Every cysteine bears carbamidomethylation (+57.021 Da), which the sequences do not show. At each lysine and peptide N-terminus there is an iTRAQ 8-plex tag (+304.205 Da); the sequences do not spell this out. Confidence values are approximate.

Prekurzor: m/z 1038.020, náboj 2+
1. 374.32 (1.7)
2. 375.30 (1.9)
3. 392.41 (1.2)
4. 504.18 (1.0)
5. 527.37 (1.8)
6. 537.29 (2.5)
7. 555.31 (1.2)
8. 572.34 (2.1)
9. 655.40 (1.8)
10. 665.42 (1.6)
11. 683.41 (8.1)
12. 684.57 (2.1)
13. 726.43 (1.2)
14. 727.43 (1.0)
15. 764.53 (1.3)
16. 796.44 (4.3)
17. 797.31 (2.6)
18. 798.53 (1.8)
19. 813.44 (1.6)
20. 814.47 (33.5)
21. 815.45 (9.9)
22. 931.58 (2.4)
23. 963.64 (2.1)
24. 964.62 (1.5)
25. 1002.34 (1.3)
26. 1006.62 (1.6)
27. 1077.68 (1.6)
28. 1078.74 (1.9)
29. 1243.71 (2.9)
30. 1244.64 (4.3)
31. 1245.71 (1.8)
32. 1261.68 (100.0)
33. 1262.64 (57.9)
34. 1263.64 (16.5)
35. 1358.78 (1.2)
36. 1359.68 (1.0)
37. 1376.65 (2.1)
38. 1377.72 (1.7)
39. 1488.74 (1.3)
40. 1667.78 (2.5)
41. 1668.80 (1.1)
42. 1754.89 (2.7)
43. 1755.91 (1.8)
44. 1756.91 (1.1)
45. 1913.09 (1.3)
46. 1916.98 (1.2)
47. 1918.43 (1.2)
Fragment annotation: none
Top candidate: no reliable match
Neutral mass: 2074.025 Da

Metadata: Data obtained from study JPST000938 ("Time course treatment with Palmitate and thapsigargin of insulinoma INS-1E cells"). Sample species: Rattus rattus. Proteins were cut into peptides with trypsin. Precursors were fragmented using CID; instrument: LTQ Orbitrap Velos. Fragment masses are of low resolution, good to about 0.5 m/z.